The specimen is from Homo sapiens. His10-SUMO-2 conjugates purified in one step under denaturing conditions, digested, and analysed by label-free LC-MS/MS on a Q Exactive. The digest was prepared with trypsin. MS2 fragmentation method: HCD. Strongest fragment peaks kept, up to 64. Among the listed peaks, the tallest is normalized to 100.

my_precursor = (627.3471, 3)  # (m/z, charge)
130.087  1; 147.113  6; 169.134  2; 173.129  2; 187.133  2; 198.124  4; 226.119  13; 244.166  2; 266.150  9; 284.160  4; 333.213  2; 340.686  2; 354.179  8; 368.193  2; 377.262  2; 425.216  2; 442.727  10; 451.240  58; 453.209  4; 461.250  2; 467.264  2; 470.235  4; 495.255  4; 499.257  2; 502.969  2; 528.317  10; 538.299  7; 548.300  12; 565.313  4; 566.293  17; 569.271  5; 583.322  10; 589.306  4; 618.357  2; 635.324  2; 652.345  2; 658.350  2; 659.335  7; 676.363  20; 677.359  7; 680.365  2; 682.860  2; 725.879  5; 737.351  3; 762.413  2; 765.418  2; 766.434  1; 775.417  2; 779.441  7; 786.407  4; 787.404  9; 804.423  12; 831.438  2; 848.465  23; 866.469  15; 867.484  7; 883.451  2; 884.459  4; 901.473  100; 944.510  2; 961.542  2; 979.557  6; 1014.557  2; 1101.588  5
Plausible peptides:
#1 LGLGGNAPVSIPQQSQSVK - confident, 99%
Monoisotopic mass: 1879.0163 Da; Precursor mass error: +1.7 ppm; Backbone bonds with an ion: 10 of 18; Protein match: Activity-dependent neuroprotector homeobox protein (ADNP, Q9H2P0); Species: Homo sapiens
Marked peaks: 130.087 [y1-NH3], 147.113 [y1], 198.124 [int(PQ-CO)], 226.119 [int(PQ)], 266.150 [int(PVS-H2O)], 284.160 [int(PVS)], 333.213 [y3], 354.179 [int(PQQ)], 442.727 [y8-NH3++], 451.240 [y8++], 467.264 [int(IPQQ)], 495.255 [b6-NH3], 548.300 [y5], 565.313 [b7-H2O], 566.293 [b7-NH3], 569.271 [int(PQQSQ)], 583.322 [b7], 658.350 [y6-H2O], 659.335 [y6-NH3], 676.363 [y6], 680.365 [b8], 762.413 [b9-NH3], 779.441 [b9], 786.407 [y7-H2O], 804.423 [y7], 848.465 [b10-H2O], 866.469 [b10], 901.473 [y8], 961.542 [b11-H2O], 979.557 [b11], 1014.557 [y9], 1101.588 [y10]